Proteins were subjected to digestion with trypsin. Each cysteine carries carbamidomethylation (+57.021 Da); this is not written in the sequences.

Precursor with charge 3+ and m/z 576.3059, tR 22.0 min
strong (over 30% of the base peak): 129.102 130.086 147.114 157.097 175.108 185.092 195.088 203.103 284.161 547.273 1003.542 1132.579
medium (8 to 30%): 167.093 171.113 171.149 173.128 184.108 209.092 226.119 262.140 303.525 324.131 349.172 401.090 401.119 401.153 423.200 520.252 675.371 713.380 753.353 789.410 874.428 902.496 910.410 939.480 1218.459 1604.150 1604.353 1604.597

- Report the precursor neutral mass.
  1725.896 Da, calculated as (m/z − 1.00728) × 3.

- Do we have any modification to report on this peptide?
  Negative.

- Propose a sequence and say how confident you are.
  TTVVGHETINKPTSDK
Assignment confidence: 99%

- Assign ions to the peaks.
  y1 at 147.11 | y2 at 262.14 | y3 at 349.17 | y5 at 547.27 | y6 at 675.37 | y7 at 789.41 | y8 at 902.50 | y9 at 1003.54 | y10 at 1132.58 | b2 at 203.10 | y1-H2O at 129.10 | y1-NH3 at 130.09 | b2-H2O at 185.09 | b3-H2O at 284.16 | a2 at 175.11 | int(VG) at 157.10 | int(GH-CO) at 167.09 | int(GH) at 195.09 | int(GHE) at 324.13 | int(VGHE) at 423.20

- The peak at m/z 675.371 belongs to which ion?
  m/z 675.371 = y6; the last 6 residues (KPTSDK), charge 1+.

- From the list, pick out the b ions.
  b2.

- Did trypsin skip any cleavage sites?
  No missed cleavages.

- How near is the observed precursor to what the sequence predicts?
  Against the calculated m/z of 576.3039, the error is +3.6 ppm.